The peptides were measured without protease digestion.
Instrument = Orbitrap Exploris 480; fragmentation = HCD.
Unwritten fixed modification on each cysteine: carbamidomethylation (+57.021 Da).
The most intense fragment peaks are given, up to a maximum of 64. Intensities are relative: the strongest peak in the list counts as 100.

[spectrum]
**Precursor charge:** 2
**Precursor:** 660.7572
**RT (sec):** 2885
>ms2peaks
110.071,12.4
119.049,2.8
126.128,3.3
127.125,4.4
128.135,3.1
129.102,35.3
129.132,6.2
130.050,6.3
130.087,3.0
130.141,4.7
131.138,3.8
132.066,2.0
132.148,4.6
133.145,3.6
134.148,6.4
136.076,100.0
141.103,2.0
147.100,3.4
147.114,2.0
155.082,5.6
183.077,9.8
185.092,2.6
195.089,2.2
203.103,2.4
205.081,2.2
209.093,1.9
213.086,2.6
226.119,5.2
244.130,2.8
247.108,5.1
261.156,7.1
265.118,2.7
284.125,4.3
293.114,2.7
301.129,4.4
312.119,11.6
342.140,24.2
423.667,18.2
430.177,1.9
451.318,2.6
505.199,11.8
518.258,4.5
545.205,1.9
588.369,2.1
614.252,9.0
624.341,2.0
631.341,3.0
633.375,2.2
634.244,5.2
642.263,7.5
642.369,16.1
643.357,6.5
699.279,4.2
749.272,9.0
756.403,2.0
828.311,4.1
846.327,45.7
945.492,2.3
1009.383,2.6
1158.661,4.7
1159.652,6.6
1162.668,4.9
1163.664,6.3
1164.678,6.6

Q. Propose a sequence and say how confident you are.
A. [Gln->pyro-Glu]-QAEYPDEYHGE
Reliability: 99%
Runners-up: none close

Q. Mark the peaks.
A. {"110.071": "Imm-H", "130.050": "y1-18", "136.076": "Imm-Y", "155.082": "a2", "183.077": "b2", "185.092": "internal-PD-28", "195.089": "internal-HG", "205.081": "y2", "213.086": "internal-PD", "265.118": "internal-EY-28", "284.125": "a3", "293.114": "internal-EY", "301.129": "internal-YH", "312.119": "b3", "342.140": "y3", "423.667": "y7^2", "505.199": "y4", "634.244": "y5", "749.272": "y6", "828.311": "y7-18", "846.327": "y7", "1009.383": "y8"}

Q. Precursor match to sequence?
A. The calculated m/z equals 660.7544; accordingly, the error equals +4.3 ppm.

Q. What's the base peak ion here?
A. That peak, m/z 136.076, is Imm-Y: the immonium ion of tyrosine.